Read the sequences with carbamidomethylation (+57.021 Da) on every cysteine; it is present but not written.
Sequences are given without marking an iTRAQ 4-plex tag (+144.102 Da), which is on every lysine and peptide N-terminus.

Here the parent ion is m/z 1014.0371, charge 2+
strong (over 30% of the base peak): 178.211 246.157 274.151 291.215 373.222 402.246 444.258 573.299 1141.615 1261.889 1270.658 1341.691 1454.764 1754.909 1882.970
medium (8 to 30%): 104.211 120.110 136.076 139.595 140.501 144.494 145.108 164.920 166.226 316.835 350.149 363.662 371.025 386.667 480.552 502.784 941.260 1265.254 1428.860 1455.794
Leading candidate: EVAELAECIGSGLIQK plus a sodium ion in place of a proton (+21.982 Da), site not determined (40%)
Fragment ions: y1 = 291.215 | y10 = 1270.658 | y11 = 1341.691 | y12 = 1454.764 | b1 = 274.151 | b2 = 373.222 | b3 = 444.258 | b4 = 573.299 | y2-NH3 = 402.246 | a1 = 246.157 | intact tag = 145.108

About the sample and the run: The biological source of the sample is Mus musculus. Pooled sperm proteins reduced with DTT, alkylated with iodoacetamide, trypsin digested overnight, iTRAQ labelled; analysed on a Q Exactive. Experimental condition: material: sperm; itraq mix: Cmtm4 knockout and wild type. Enzyme: trypsin. Instrument of acquisition: Q Exactive.